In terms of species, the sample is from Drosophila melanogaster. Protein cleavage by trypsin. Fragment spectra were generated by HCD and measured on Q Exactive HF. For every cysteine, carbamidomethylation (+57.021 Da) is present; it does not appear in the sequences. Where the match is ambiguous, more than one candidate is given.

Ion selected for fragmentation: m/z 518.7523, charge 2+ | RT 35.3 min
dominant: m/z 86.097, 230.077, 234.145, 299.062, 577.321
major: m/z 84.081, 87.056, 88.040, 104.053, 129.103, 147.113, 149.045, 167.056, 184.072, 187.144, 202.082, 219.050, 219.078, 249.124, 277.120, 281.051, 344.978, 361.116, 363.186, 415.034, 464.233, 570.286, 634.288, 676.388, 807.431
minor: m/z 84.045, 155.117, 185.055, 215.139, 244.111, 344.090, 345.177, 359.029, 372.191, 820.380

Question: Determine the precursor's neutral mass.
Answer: A neutral mass of 1035.490 Da follows from (m/z − 1.00728) × 2.

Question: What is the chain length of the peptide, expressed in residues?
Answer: It has 9 residues.

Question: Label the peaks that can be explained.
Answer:
147.113: y1 +K
234.145: y2 +S
363.186: y3 +E
464.233: y4 +T
577.321: y5 +L
676.388: y6 +V
807.431: y7 +M
230.077: b2 +ND
361.116: b3 +M
129.103: y1-H2O
345.177: y3-H2O
344.090: b3-NH3
87.056: a1
202.082: a2
187.144: int. LT-CO
215.139: int. LT
84.045: Imm-E-H2O
84.081: Imm-K-NH3
86.097: Imm-L/I
88.040: Imm-D
104.053: Imm-M

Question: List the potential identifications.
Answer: NDMVLTESK (0.99)

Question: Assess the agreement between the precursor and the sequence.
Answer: Error in ppm: -0.6 (calculated m/z 518.7526).

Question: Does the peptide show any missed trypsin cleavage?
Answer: None present.

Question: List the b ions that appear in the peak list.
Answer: b2 and b3.